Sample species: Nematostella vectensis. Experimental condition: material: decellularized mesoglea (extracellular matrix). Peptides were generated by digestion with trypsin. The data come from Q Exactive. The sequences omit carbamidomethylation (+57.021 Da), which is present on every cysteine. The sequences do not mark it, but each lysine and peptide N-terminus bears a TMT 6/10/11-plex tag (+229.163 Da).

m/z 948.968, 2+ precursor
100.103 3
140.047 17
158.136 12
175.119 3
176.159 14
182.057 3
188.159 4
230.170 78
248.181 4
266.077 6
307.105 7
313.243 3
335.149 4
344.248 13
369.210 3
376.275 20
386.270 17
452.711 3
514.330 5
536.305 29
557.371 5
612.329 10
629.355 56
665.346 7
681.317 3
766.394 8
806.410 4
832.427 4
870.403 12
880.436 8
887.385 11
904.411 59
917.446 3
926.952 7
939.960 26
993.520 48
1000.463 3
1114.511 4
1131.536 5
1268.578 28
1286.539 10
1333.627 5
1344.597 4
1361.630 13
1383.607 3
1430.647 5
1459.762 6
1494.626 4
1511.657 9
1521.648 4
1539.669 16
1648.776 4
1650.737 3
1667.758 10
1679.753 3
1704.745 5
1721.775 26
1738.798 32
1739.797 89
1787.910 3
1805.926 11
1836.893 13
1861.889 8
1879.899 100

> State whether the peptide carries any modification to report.
No, none to report.

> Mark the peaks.
y_1 +K (376.275), y_2 +C (536.305), y_3 +E (665.346), y_4 +T (766.394), y_5 +N (880.436), y_6 +L (993.520), y_8 +CD (1268.578), y_9 +D (1383.607), y_10 +Q (1511.657), b_1 +R (386.270), b_2 +Q (514.330), b_3 +D (629.355), b_5 +CD (904.411), b_5 2+ (452.711), b_7 +LN (1131.536), b_9 +TE (1361.630), b_9 2+ (681.317), b_10 +C (1521.648), y_10-NH3 (1494.626), b_3-NH3 (612.329), b_5-NH3 (887.385), b_6-NH3 (1000.463), b_7-NH3 (1114.511), b_9-NH3 (1344.597), a_9 (1333.627), prec-H2O 2+ (939.960), tag ion (230.170)

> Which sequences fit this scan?
* RQDCDLNTECK: 99%

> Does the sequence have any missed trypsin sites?
1 (after R1).

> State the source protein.
Calx-beta domain-containing protein (NEMVEDRAFT_v1g239709, A7RP49), residues 32 to 42.